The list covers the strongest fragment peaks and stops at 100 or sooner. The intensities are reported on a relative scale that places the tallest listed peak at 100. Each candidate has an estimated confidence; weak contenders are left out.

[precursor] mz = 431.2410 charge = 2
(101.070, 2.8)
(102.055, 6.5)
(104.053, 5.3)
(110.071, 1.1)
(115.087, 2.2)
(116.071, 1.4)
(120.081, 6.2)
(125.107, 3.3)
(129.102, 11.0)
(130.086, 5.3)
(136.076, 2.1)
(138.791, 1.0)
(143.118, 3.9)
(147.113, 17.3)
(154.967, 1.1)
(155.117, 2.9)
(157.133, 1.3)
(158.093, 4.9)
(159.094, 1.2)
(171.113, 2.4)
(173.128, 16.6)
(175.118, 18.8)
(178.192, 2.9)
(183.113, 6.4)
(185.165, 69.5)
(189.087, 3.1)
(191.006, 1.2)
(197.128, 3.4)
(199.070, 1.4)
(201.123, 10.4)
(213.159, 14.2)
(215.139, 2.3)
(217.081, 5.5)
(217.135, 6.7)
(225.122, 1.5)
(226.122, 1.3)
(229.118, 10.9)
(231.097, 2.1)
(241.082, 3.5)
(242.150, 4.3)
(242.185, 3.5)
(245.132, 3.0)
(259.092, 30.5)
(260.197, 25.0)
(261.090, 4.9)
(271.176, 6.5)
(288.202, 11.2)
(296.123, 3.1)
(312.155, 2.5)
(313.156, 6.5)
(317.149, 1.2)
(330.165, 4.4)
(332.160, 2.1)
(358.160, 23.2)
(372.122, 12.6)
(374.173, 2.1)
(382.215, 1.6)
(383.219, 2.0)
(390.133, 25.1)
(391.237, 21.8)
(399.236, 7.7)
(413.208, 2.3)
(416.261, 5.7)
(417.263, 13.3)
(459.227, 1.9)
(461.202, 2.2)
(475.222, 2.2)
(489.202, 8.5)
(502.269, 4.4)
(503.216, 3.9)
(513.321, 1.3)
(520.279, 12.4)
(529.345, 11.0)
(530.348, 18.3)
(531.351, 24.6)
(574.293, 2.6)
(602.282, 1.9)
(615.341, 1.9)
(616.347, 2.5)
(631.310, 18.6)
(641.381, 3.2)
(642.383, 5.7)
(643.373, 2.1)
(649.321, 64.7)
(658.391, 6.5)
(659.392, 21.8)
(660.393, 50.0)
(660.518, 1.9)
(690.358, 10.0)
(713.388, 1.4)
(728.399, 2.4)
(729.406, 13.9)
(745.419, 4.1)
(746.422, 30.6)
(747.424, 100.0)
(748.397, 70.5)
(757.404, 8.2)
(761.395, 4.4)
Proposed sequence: IVEEMLK
Match confidence: 50%
Lower-ranked matches: LVEEMLK 50%
The sequence fits with Ile and with Leu.
Observed mass: 860.467 Da
Explained peaks, assuming the first:
102.055 → E immonium
104.053 → M immonium
129.102 → y1-H2O
130.086 → y1-NH3
147.113 → y1
185.165 → a2
213.159 → b2
242.185 → y2-H2O
260.197 → y2
358.160 → internal-VEE
372.122 → internal-EEM-H2O
374.173 → internal-EML
390.133 → internal-EEM
391.237 → y3
489.202 → internal-VEEM
502.269 → y4-H2O
503.216 → internal-EEML
520.279 → y4
574.293 → a5
602.282 → b5
631.310 → y5-H2O
649.321 → y5

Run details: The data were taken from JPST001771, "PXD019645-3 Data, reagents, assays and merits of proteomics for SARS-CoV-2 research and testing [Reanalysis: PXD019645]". Experimental condition: material: cells. Protease for the digest: trypsin. Mass spectrometer used: Orbitrap Fusion Lumos.